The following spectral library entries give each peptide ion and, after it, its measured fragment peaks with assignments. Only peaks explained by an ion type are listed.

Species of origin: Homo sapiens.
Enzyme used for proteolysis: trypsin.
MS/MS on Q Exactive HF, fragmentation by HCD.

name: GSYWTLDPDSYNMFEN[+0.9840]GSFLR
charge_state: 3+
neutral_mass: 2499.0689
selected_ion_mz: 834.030
peak_list:
  136.076: 100  # immonium Y
  579.325: 90  # y5
  823.395: 82  # y7
  970.463: 82  # y8
  694.353: 63  # y6
  120.081: 59  # immonium F
  159.092: 57  # immonium W
  1215.548: 26  # y10
  175.119: 26  # y1
  290.113: 23  # b3-H2O
  187.144: 23  # int. TL-CO
  1101.496: 20  # y9
  805.374: 19  # y7-H2O
  213.087: 19  # int. DP
  708.265: 19  # int. PDSYNM
  577.227: 14  # int. PDSYN
  104.053: 13  # immonium M
  595.250: 13  # b5
  516.246: 13  # int. WTLD
  300.119: 11  # int. PDS
  690.323: 10  # b6-H2O
  215.139: 10  # int. TL
  415.145: 9  # int. DPDS
  185.092: 8  # int. DP-CO
  326.173: 8  # int. LDP
  350.151: 8  # int. YW
  158.092: 8  # y1-NH3
  271.175: 8  # y2-NH3
  435.269: 8  # y3
  365.145: 7  # int. SYN
  288.201: 7  # y2
Confidence: 99%

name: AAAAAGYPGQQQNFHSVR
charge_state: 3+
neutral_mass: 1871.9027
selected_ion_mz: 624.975
peak_list:
  649.322: 100  # y11²⁺
  143.082: 74  # b2
  214.118: 62  # b3
  136.076: 50  # immonium Y
  285.155: 42  # b4
  1297.633: 39  # y11
  115.087: 38  # a2
  1015.509: 31  # y8
  361.219: 31  # y3
  1200.584: 29  # y10
  241.129: 26  # y4-NH3²⁺
  759.393: 25  # y6
  645.344: 25  # y5
  498.278: 21  # y4
  283.139: 21  # int. PGQ
  175.119: 20  # y1
  887.449: 17  # y7
  257.162: 16  # y2-NH3
  101.072: 15  # immonium Q
  120.081: 13  # immonium F
  371.192: 11  # y6-H2O²⁺
Confidence: 99%